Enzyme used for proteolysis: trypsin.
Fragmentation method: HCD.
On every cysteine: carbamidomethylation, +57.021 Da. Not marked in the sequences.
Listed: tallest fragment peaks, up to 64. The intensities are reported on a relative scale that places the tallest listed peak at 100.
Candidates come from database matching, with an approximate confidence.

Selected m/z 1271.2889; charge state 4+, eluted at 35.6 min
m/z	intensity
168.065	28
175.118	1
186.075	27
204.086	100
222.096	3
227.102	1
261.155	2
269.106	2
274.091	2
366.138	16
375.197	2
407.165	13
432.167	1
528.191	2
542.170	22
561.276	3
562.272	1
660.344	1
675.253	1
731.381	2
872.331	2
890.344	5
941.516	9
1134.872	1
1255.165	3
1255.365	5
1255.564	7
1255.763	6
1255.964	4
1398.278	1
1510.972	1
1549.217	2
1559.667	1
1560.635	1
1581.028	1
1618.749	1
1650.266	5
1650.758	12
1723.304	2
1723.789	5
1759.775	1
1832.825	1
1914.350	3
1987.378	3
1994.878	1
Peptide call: MHYDQSQPPYYNVTAM(+15.99)NVPIAVWNGGK with an N-glycan of about 1986 Da, composition not settled (90%)
Observed mass: 5081.126 Da
Peaks accounted for:
- y3+ +GGK, 261.155
- y4+ +N, 375.197
- y5+ +W, 561.276
- y6+ +V, 660.344
- y7+ +A, 731.381
- y9+ +PI, 941.516
- b2+ +MH, 269.106
- b3+ +Y, 432.167
- b5+ +DQ, 675.253
- b7+ +SQ, 890.344
- b7-H2O+, 872.331
- oxonium HexNAc-2H2O, 168.065
- oxonium HexNAc-H2O, 186.075
- oxonium HexNAc, 204.086
- oxonium NeuAc-H2O, 274.091
- oxonium HexHexNAc, 366.138
- oxonium Hex2HexNAc, 528.191
- Y1++, 1650.266
- Y3++, 1832.825
- Y5++, 1994.878
- Y1++ M+1, 1650.758